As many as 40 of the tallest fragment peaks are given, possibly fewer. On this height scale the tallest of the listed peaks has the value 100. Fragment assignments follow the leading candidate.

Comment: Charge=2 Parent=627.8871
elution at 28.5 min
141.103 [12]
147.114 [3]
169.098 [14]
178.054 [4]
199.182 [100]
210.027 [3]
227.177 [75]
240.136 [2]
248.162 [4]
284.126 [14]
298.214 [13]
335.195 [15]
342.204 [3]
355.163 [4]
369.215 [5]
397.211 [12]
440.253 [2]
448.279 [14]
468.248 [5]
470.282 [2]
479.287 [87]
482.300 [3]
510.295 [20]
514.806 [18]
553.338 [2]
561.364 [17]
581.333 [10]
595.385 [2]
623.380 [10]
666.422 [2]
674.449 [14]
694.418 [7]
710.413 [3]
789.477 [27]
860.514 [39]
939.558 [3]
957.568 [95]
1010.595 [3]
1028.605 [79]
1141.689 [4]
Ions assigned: 141.10 -> AP-CO internal, 147.11 -> y1, 169.10 -> AP internal, 199.18 -> a2, 227.18 -> b2, 240.14 -> APA internal, 248.16 -> y2, 284.13 -> PAD internal, 298.21 -> b3, 335.20 -> y3, 342.20 -> DIL internal, 355.16 -> APAD internal, 397.21 -> PADI internal, 448.28 -> y4, 470.28 -> y9-H2O^2, 479.29 -> y9^2, 510.30 -> PADIL internal, 514.81 -> y10^2, 553.34 -> a6, 561.36 -> y5, 581.33 -> b6, 623.38 -> PADILI internal, 666.42 -> a7, 674.45 -> y6, 694.42 -> b7, 789.48 -> y7, 860.51 -> y8, 939.56 -> y9-H2O, 957.57 -> y9, 1010.60 -> y10-H2O, 1028.61 -> y10, 1141.69 -> y11
Peptide call: LIAPADILISTK (prob. 99%)
Theoretical neutral mass: 1253.7595 Da
Error: +0.1 ppm
Explained intensity: 96%
Source protein: DNA-directed RNA polymerase subunit beta (rpoB, Q1Q128)
Residues: 547-558
Taxon: Kuenenia stuttgartiensis
Order taken from the database: none

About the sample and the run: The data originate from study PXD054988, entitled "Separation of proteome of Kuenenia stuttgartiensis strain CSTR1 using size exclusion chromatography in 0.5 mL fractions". The sample derives from Candidatus Kuenenia stuttgartensis. Conditions of this sample: run type: fraction series; strain: CSTR1; material: cell extract; extract: size exclusion fraction F3 (0.5 mL); fraction: F3. Cleaved with trypsin. Instrument and fragmentation method: Orbitrap Fusion, HCD.